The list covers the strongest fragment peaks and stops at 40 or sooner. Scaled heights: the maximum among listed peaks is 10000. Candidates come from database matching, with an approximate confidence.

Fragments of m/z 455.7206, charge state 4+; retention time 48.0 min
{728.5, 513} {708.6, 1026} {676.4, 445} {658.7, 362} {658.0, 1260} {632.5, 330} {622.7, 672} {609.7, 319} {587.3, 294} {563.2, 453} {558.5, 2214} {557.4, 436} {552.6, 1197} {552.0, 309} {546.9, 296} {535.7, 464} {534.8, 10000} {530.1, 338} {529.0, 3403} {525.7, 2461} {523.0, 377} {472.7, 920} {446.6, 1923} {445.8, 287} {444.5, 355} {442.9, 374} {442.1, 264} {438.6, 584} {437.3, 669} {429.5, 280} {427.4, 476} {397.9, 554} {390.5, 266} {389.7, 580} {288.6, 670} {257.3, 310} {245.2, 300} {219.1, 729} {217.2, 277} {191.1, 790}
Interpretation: FAWTAGKFYGDADKDK
Match confidence: 0.98
Modifications: none
Formula: C85H118N20O25
Calculated mass: 1818.8577 Da
Explained intensity: 50%
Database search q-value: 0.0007
Fragment matches: 191.1 (a2), 219.1 (b2), 446.6 (b8-H2O 2+ or b8-NH3 2+), 472.7 (y13 3+), 534.8 (y14 3+), 558.5 (y15 3+ or y5-H2O), 658.0 (y12 2+), 708.6 (y13 2+)

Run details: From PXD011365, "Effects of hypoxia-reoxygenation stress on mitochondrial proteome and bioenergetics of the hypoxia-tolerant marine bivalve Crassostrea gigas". Sample: Magallana gigas. Sample conditions: material: gill mitochondria. Cleavage enzyme: trypsin. Fragmentation was carried out by CID. MS2 resolution: low (0.5 m/z tolerance).